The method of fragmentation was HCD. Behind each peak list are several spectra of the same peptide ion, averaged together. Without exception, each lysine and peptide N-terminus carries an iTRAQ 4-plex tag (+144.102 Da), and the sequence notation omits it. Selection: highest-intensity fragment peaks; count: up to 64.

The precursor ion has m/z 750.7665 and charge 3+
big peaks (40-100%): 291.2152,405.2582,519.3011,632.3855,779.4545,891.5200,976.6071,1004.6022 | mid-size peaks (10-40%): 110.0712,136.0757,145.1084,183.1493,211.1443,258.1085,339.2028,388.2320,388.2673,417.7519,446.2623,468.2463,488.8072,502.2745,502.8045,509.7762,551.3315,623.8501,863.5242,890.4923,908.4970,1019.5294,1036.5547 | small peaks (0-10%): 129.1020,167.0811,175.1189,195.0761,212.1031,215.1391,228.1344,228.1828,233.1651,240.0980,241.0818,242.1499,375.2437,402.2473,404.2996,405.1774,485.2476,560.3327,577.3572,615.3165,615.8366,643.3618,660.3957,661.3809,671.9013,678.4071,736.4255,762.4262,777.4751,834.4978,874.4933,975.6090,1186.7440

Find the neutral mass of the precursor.
2249.278 Da = 3 × (m/z − 1.00728).

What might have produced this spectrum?
RYITVGGIPLQEFINNK (confidence 99%)

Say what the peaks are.
* 519.3011 = y3
* 976.6071 = a8
* 891.5200 = b7
* 1004.6022 = b8
* 291.2152 = y1
* 632.3855 = y4
* 405.2582 = y2
* 779.4545 = y5
* 183.1493 = IP-CO internal
* 446.2623 = b7(2+)
* 908.4970 = y6
* 145.1084 = tag ion
* 339.2028 = PLQ internal
* 211.1443 = IP internal
* 136.0757 = immonium Y
* 502.2745 = y3-NH3
* 623.8501 = y9(2+)
* 502.8045 = b8(2+)
* 509.7762 = y7-H2O(2+)
* 388.2320 = y2-NH3
* 1019.5294 = y7-NH3
* 1036.5547 = y7
* 468.2463 = PLQE internal
* 863.5242 = a7
* 417.7519 = b6(2+)
* 258.1085 = QE internal
* 890.4923 = y6-H2O
* 551.3315 = b9(2+)
* 736.4255 = b12(2+)
* 242.1499 = LQ internal
* 660.3957 = b4-H2O
* 678.4071 = b4
* 671.9013 = b11(2+)
* 762.4262 = y5-NH3
* 661.3809 = b4-NH3
* 874.4933 = b7-NH3
* 228.1344 = IN internal
* 615.3165 = PLQEF internal
* 560.3327 = b3-NH3
* 834.4978 = b6
* 777.4751 = b5
* 405.1774 = QEF internal
* 240.0980 = QE-H2O internal
* 215.1391 = IT internal
* 577.3572 = b3

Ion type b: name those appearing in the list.
b3, b4, b5, b6, b7, b8, b9, b11 and b12.

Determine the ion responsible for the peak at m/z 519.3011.
The ion y3 gives the peak at m/z 519.3011; it corresponds to the last 3 residues (NNK), charge 1+.

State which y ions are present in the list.
y1, y2, y3, y4, y5, y6, y7 and y9.